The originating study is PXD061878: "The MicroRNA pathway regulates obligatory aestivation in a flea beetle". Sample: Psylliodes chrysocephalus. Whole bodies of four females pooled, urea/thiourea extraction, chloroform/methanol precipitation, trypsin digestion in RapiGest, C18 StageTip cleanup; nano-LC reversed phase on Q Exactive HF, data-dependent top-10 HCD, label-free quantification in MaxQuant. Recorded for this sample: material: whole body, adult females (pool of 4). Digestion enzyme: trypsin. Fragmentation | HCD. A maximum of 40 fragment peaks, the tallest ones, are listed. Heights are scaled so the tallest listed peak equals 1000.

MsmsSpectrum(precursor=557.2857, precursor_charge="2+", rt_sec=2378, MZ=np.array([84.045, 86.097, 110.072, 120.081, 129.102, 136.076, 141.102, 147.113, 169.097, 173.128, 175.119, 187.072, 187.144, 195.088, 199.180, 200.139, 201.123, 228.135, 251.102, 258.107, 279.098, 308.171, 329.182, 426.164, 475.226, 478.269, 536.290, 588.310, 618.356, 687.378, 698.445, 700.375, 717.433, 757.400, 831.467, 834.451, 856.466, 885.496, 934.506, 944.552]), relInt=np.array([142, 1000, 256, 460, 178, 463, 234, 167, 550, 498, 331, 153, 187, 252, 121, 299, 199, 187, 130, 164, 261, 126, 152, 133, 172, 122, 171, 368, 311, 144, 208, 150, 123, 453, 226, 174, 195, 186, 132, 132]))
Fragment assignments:
86.097 immonium L/I
757.400 y6
175.119 y1
856.466 y7
228.135 internal AVG
258.107 b3
187.072 b2
700.375 y5
84.045 immonium E-H2O
Best hit: AN(+0.98)AVGPWIER
P(correct): 0.99
Alternatives: none in contention
Formula: C50H76N14O15 | Monoisotopic mass: 1112.5615 Da | Precursor mass error: -4.1 ppm | Bond coverage: 5 of 9 | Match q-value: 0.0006 | Source protein: Alpha-actinin, sarcomeric (PSYICH_LOCUS5733, A0A9P0CRR4) | Position in protein: 686-695 | Neutral mass: 1112.557 Da | Residues whose order the peaks leave open: A1-N2, P6-E9